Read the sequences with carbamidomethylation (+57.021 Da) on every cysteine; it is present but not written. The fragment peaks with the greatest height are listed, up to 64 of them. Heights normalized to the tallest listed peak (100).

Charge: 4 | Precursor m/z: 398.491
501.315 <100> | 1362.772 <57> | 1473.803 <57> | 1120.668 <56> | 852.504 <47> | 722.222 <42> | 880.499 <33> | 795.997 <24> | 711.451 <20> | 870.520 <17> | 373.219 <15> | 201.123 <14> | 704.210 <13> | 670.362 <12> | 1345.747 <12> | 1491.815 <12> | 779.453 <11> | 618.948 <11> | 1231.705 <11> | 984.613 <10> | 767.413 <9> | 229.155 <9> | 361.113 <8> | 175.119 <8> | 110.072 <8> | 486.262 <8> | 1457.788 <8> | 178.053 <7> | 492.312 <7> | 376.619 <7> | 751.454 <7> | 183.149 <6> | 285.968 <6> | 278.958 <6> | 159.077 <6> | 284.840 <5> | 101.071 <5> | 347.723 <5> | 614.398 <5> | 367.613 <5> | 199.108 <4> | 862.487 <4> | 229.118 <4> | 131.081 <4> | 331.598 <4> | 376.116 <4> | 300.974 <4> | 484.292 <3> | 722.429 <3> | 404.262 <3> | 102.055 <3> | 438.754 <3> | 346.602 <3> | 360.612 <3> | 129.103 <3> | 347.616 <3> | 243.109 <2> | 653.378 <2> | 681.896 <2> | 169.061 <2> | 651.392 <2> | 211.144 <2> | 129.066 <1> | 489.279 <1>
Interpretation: TGAQVRGPIPLPTRK (almost certain, 99%)
Modified residues: none
Elemental formula: C70H123N23O19
Explained intensity: 33%
Protein match: Small ribosomal subunit protein uS10 (rpsJ, P0A7R7)
Residues: 32-46
Measured neutral mass: 1589.935 Da
Annotation: y3 (404.26); y4 (501.32); y5 (614.40); y6 (711.45); b2 (159.08); b7 (670.36); b8 (767.41); b9 (880.50); b10++ (489.28); y1-H2O (129.10); y4-NH3 (484.29); b9-H2O (862.49); a2 (131.08); a9 (852.50); imm. Q (101.07)

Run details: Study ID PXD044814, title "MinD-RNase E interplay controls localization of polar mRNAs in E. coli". In terms of species, the sample is from Escherichia coli. Conditions of this sample: strain: chi1488 (minicell-producing); material: minicells (cell poles); extract: anti-GFP pull-down of MS2-GFP-bound RNA, on-bead tryptic digest. The protein sample was treated with trypsin for digestion. Instrument = Q Exactive Plus. Charge deconvolution was applied to those fragments whose charge was readable.